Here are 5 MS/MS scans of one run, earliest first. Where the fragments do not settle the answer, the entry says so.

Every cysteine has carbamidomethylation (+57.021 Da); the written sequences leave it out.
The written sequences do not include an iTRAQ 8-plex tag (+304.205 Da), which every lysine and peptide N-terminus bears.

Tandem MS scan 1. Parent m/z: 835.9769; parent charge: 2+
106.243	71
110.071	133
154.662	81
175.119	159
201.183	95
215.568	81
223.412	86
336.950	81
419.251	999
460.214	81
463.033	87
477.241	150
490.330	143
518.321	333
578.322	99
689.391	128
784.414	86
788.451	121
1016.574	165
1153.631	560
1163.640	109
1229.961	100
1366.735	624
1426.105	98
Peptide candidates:
- NVHEVVLVGGSTR - secure, 99%
Calculated mass: 1669.9418 Da; Share of listed intensity explained: 65%
Interpreted peaks:
110.071 → H immonium
175.119 → y1+
419.251 → b1+
460.214 → y5-NH3+
477.241 → y5+
490.330 → a2+
518.321 → b2+
689.391 → y7+
784.414 → b4+
788.451 → y8+
1016.574 → y10+
1153.631 → y11+

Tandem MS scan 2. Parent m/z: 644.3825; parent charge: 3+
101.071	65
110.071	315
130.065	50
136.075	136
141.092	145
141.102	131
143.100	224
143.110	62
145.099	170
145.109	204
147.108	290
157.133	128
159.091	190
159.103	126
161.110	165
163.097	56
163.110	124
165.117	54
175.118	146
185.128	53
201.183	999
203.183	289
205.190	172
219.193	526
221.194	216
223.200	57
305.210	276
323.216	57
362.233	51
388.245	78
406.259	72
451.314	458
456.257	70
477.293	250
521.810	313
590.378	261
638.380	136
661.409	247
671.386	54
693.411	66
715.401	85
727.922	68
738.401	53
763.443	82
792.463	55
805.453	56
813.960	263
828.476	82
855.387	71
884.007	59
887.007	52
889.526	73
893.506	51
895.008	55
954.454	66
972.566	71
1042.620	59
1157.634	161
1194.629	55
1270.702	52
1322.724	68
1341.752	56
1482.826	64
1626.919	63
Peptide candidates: none found

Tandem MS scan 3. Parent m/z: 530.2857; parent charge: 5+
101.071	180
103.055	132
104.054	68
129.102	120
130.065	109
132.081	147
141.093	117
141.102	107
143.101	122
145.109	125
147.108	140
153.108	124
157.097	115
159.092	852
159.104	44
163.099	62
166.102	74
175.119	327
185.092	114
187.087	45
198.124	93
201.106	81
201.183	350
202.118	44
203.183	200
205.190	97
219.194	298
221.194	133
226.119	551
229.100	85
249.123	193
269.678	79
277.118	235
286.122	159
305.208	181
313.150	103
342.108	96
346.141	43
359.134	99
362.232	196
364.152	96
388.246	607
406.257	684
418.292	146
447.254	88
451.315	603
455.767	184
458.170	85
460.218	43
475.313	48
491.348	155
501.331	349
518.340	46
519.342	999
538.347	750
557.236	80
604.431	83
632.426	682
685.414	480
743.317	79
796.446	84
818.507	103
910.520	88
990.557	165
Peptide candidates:
- TIIWN(+0.98)GPMGVFESPQFSK - favoured, 80%
Interpreted peaks:
101.071 → Q immonium
104.054 → M immonium
129.102 → internal GV-CO
157.097 → internal GV
159.092 → W immonium
185.092 → internal SP
198.124 → internal PQ-CO
201.106 → internal PM-CO
226.119 → internal PQ
229.100 → internal PM
249.123 → internal FE-CO
269.678 → y2++
277.118 → internal FE
286.122 → internal GPM
305.208 → cleaved tag
313.150 → internal SPQ
359.134 → internal WN(+0.98)G
406.257 → b1+
447.254 → y5-NH3++
451.315 → y1+
455.767 → y5++
460.218 → internal SPQF
491.348 → a2+
501.331 → b2-H2O+
519.342 → b2+
538.347 → y2+
604.431 → a3+
632.426 → b3+
685.414 → y3+
796.446 → y4-NH3+
818.507 → b4+
910.520 → y5+
990.557 → b6+

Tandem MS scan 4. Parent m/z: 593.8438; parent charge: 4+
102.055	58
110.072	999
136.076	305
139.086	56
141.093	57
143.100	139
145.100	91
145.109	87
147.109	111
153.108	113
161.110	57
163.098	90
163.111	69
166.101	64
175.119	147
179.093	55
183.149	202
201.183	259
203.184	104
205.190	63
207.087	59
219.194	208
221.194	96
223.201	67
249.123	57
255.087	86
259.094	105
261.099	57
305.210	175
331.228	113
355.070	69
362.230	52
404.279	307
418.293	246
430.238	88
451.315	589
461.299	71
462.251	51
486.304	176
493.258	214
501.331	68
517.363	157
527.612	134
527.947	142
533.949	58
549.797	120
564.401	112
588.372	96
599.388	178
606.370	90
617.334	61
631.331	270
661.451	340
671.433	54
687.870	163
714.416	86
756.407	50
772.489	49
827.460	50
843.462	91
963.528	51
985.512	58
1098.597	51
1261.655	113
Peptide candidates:
- ITSIEDIYLHSLPIK + a sodium ion in place of a proton (+21.982 Da) (site open) - probable, 90%
Interpreted peaks:
110.072 → H immonium
136.076 → Y immonium
305.210 → cleaved tag
331.228 → y3++
418.293 → b1+
451.315 → y1+
501.331 → b2-H2O+
564.401 → y2+
588.372 → b3-H2O+
606.370 → b3+
661.451 → y3+
756.407 → b10++
827.460 → y11++
985.512 → b6+
1098.597 → b7+
1261.655 → b8+

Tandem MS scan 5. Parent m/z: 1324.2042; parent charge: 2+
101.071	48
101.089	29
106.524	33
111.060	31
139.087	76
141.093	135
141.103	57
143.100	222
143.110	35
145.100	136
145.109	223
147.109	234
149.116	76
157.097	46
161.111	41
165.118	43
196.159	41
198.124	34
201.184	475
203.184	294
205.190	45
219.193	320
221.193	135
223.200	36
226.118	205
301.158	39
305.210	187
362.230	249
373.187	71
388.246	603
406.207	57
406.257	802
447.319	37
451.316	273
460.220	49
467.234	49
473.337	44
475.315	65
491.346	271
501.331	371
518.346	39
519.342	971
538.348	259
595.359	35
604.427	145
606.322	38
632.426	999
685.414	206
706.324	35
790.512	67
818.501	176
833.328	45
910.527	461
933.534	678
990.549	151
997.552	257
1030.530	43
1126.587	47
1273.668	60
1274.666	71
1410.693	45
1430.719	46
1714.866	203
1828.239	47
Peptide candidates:
- TIIWN(+0.98)GPMGVFESPQFSK - probable, 90%
Calculated mass: 2646.3977 Da; Share of listed intensity explained: 62%
Interpreted peaks:
101.071 → Q immonium
157.097 → internal GV
198.124 → internal PQ-CO
226.118 → internal PQ
305.210 → cleaved tag
373.187 → internal PQF
406.257 → b1+
451.316 → y1+
491.346 → a2+
501.331 → b2-H2O+
519.342 → b2+
538.348 → y2+
604.427 → a3+
632.426 → b3+
685.414 → y3+
790.512 → a4+
818.501 → b4+
910.527 → y5+
933.534 → b5+
990.549 → b6+
997.552 → y6+
1126.587 → y7+
1273.668 → y8+
1274.666 → y8+ iso1
1714.866 → y13+

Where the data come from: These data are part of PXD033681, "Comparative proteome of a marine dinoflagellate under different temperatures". Biological source: Prorocentrum donghaiense. Experimental condition: material: cells; medium: K medium in filtered seawater (30 psu); itraq mix: 19, 22, 25 and 28 °C, two biological replicates each. The peptides come from proteins digested with trypsin. Instrument used: Q Exactive. Fragmentation used: HCD.